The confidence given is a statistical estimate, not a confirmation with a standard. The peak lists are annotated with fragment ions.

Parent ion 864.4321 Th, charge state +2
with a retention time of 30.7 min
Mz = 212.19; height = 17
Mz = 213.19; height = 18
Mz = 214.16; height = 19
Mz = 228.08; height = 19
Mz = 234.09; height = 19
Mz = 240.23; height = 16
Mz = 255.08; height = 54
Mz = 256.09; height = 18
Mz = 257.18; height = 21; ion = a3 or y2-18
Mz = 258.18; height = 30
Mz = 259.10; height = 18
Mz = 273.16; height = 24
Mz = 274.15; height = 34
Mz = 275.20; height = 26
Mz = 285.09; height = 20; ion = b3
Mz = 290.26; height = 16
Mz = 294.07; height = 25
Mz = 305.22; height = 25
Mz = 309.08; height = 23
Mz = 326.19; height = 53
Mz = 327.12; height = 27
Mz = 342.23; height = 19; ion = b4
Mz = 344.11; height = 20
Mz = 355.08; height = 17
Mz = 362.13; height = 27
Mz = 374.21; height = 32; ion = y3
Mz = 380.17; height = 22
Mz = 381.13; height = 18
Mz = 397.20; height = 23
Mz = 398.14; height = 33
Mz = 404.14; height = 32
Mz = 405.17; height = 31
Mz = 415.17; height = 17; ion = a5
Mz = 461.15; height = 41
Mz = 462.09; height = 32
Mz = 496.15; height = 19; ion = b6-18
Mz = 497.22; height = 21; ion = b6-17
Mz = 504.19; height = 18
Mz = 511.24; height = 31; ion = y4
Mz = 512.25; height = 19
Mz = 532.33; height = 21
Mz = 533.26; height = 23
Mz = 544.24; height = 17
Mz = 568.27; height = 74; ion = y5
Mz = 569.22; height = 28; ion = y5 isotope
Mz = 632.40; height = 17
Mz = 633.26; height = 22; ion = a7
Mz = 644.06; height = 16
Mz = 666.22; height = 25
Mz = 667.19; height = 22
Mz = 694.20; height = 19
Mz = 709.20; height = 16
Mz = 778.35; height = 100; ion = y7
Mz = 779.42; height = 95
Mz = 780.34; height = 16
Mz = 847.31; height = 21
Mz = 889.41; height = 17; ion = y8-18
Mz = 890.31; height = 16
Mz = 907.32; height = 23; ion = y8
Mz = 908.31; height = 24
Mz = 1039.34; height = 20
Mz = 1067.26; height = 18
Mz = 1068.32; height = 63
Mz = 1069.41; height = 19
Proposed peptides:
1. AVNGTAFC[Carbamidomethyl]EPIGHVQK: 99%
PTMs: carbamidomethylation on C8 | Elemental formula: C75H118N22O23S | Precursor mass error: +2.1 ppm | Cleavages seen: 7 of 15 | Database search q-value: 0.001 | Species: Bacillus subtilis | Precursor neutral mass: 1726.850 Da

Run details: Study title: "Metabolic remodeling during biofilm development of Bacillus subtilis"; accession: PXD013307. The material is from Bacillus subtilis subsp. subtilis NCIB 3610 = ATCC 6051 = DSM 10. Sample details: strain: NCIB 3610; material: pellicle biofilm cells; time: 28 h. The protein sample was treated with trypsin for digestion. The spectra were recorded with HCD fragmentation. Fragment tolerance: 0.5 m/z.